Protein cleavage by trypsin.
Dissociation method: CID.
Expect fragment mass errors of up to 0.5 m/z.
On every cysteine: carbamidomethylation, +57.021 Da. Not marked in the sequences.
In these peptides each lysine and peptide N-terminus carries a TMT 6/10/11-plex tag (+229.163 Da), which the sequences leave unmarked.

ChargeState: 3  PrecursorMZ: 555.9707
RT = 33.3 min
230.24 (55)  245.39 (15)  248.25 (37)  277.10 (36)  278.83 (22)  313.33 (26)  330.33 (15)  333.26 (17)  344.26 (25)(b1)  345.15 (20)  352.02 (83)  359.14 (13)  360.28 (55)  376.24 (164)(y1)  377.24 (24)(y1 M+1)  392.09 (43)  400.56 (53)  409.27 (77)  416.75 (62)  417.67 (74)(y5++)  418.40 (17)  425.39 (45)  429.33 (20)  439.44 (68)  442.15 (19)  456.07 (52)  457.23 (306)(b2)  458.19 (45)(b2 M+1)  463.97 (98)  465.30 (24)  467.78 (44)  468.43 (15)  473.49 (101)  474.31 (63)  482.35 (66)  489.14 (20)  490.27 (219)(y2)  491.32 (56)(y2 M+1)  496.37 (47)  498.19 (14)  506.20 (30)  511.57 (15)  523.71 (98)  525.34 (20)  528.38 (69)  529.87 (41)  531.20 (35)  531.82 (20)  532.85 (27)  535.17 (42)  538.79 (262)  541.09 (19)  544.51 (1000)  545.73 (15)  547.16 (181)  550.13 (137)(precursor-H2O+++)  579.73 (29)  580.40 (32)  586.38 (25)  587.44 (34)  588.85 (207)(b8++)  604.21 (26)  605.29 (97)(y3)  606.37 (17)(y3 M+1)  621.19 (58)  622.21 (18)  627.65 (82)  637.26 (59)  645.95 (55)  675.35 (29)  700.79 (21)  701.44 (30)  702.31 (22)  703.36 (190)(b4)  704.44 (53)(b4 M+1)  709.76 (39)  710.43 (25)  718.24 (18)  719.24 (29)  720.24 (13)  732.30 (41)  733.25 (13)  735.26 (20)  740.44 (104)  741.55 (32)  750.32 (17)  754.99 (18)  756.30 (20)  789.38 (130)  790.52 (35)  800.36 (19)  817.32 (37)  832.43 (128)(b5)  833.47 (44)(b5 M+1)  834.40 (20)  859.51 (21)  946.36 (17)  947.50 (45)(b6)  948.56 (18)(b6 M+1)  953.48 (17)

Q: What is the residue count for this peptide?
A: Number of residues: 10.

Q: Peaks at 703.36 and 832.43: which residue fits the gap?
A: The observed gap, 129.07, agrees with the residue mass of glutamate (E), 129.04.

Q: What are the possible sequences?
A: NLVFEDNDNK
Chance of being right: 0.99